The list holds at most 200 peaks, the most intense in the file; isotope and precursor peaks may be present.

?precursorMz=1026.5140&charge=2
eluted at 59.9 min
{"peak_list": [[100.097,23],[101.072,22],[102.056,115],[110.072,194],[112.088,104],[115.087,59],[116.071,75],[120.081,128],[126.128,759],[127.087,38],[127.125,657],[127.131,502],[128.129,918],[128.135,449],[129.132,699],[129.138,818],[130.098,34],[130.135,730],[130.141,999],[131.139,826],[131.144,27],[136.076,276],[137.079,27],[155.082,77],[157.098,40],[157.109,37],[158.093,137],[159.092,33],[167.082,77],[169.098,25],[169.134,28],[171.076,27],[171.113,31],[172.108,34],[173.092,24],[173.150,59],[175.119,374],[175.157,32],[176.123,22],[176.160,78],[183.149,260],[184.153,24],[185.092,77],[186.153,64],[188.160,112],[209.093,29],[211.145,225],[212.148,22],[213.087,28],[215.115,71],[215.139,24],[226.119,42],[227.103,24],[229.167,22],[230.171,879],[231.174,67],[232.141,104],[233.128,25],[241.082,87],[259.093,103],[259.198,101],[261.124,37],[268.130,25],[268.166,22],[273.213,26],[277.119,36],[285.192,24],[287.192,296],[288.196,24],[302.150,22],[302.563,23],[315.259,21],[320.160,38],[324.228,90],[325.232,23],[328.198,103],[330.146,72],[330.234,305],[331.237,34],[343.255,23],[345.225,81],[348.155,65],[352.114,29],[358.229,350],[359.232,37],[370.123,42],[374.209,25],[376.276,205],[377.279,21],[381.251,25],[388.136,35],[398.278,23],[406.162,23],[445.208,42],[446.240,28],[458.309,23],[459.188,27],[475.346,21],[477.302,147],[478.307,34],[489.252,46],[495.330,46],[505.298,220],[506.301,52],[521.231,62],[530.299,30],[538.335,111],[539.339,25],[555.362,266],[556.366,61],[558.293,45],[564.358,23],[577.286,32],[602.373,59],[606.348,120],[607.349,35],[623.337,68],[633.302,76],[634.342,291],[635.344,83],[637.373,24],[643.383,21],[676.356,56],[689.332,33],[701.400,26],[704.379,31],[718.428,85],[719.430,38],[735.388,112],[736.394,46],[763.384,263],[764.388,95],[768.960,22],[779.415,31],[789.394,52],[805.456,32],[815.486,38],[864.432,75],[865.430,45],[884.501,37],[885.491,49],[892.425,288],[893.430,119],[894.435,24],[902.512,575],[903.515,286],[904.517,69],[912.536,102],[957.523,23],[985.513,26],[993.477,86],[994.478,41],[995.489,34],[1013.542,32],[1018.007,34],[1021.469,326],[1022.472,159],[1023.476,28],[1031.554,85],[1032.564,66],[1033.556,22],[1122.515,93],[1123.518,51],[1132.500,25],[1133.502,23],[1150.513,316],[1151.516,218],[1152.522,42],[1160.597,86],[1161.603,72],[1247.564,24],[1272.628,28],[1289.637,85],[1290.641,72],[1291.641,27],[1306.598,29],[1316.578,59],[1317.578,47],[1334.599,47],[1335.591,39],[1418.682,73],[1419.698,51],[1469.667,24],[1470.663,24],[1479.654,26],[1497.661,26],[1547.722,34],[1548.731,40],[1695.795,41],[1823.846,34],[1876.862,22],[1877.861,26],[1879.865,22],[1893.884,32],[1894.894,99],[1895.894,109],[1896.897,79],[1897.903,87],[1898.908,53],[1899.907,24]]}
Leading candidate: [TMT6plex]-GAFEEEEEPSYPILGR, high, 99%
Mods: a TMT 6/10/11-plex tag on the N-terminus | Molecular formula: C89[13C]4H139N20[15N]O31 | Share of listed intensity explained: 85% | Backbone bonds with an ion: 15 of 15 | From protein: Supervillin (Svil, Q8K4L3) | Taxon: Mus musculus | Order not fixed by the main ion series: none
Peak identities: 102.056 is E immonium | 112.088 is R-NH3 immonium | 120.081 is F immonium | 126.128 is tag reporter | 127.125 is tag reporter | 127.131 is tag reporter | 128.129 is tag reporter | 128.135 is tag reporter | 129.132 is tag reporter | 129.138 is tag reporter | 130.135 is tag reporter | 130.141 is tag reporter | 131.139 is tag reporter | 131.144 is tag reporter | 136.076 is Y immonium | 137.079 is Y immonium iso1 | 157.098 is internal PS-CO | 157.109 is y(1)-H2O | 158.093 is y(1)-NH3 | 167.082 is internal PS-H2O | 171.113 is internal LG | 175.119 is y(1) | 176.123 is y(1) iso1 | 183.149 is internal PI-CO | 184.153 is internal PI-CO iso1 | 185.092 is internal PS | 209.093 is internal EP-H2O | 211.145 is internal PI | 212.148 is internal PI iso1 | 215.115 is y(2)-NH3 | 227.103 is internal EP | 230.171 is tag ion | 231.174 is tag ion iso1 | 232.141 is y(2) | 233.128 is internal YP-CO | 241.082 is internal EE-H2O | 259.093 is internal EE | 259.198 is a(1) | 261.124 is internal YP | 277.119 is internal FE | 287.192 is b(1) | 288.196 is b(1) iso1 | 324.228 is internal PIL | 325.232 is internal PIL iso1 | 328.198 is y(3)-NH3 | 330.146 is internal AFE-H2O | 330.234 is a(2) | 331.237 is a(2) iso1 | 345.225 is y(3) | 348.155 is internal AFE | 358.229 is b(2) | 359.232 is b(2) iso1 | 370.123 is internal EEE-H2O | 374.209 is internal YPI | 381.251 is internal PILG | 388.136 is internal EEE | 406.162 is internal FEE | 445.208 is internal PSYP | 458.309 is y(4) | 477.302 is a(3) | 478.307 is a(3) iso1 | 505.298 is b(3) | 506.301 is b(3) iso1 | 538.335 is y(5)-NH3 | 539.339 is y(5)-NH3 iso1 | 555.362 is y(5) | 556.366 is y(5) iso1 | 558.293 is internal PSYPI | 606.348 is a(4) | 607.349 is a(4) iso1 | 634.342 is b(4) | 635.344 is b(4) iso1 | 701.400 is y(6)-NH3 | 718.428 is y(6) | 719.430 is y(6) iso1 | 735.388 is a(5) | 736.394 is a(5) iso1 | 763.384 is b(5) | 764.388 is b(5) iso1 | 805.456 is y(7) | 864.432 is a(6) | 865.430 is a(6) iso1 | 884.501 is y(8)-H2O | 885.491 is y(8)-NH3 | 892.425 is b(6) | 893.430 is b(6) iso1 | 894.435 is b(6) iso2 | 902.512 is y(8) | 903.515 is y(8) iso1 | 904.517 is y(8) iso2 | 993.477 is a(7) | 994.478 is a(7) iso1 | 995.489 is a(7) iso2 | 1013.542 is y(9)-H2O | 1018.007 is prec-NH3^2+ | 1021.469 is b(7) | 1022.472 is b(7) iso1 | 1023.476 is b(7) iso2 | 1031.554 is y(9) | 1032.564 is y(9) iso1 | 1122.515 is a(8) | 1123.518 is a(8) iso1 | 1132.500 is b(8)-H2O | 1133.502 is b(8)-H2O iso1 | 1150.513 is b(8) | 1151.516 is b(8) iso1 | 1152.522 is b(8) iso2 | 1160.597 is y(10) | 1161.603 is y(10) iso1 | 1247.564 is b(9) | 1289.637 is y(11) | 1290.641 is y(11) iso1 | 1291.641 is y(11) iso2 | 1306.598 is a(10) | 1316.578 is b(10)-H2O | 1317.578 is b(10)-H2O iso1 | 1334.599 is b(10) | 1335.591 is b(10) iso1 | 1418.682 is y(12) | 1469.667 is a(11) | 1470.663 is a(11) iso1 | 1479.654 is b(11)-H2O | 1497.661 is b(11) | 1547.722 is y(13) | 1548.731 is y(13) iso1

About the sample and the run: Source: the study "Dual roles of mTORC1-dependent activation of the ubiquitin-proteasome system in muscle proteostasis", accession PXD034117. Sample source (organism): Mus musculus. Gastrocnemius or tibialis anterior lysed in SDC, trypsin digested, TMT 10-plex labeled, high-pH fractionated into 12 fractions; nanoLC (EASY-nLC 1000, C18, 90 min gradient) on Q Exactive HF, HCD. Experimental condition: material: skeletal muscle. For digestion, trypsin was used. The peptides were measured on Q Exactive HF.